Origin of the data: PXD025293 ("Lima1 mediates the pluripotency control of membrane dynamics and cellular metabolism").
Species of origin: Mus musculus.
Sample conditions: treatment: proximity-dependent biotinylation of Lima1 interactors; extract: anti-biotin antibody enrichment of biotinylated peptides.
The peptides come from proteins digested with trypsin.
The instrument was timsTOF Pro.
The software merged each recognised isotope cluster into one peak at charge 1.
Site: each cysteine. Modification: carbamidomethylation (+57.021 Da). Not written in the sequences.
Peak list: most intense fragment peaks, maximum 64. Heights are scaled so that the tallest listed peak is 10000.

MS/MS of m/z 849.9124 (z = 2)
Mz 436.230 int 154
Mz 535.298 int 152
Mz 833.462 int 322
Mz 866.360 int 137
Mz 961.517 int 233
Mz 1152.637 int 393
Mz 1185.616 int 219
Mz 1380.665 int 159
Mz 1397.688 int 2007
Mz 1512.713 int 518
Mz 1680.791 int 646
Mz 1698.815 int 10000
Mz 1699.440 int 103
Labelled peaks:
m/z 1698.815: p
m/z 1397.688: y12
m/z 1512.713: y13
m/z 833.462: y7
m/z 961.517: y8
m/z 1185.616: y10
m/z 1380.665: y12-NH3
m/z 436.230: y3
m/z 535.298: y4
m/z 866.360: b8
Peptide call: SVDPDSHQGQIVFNR
Confidence: secure
Modified residues: none
Formula: C72H111N23O25
Monoisotopic mass: 1697.8121 Da
Mass error: -1.1 ppm
Backbone bonds with an ion: 7 of 14
Protein match: Glutamine--tRNA ligase (Qars1, Q8BML9)
Location: 750-764
Taxon: Mus musculus
Measured neutral mass: 1697.810 Da
Specificity: one end was not made by the enzyme
Stretches of unproven order: S1-V2, P4-D5, S6-H7, G9-I11, F13-R15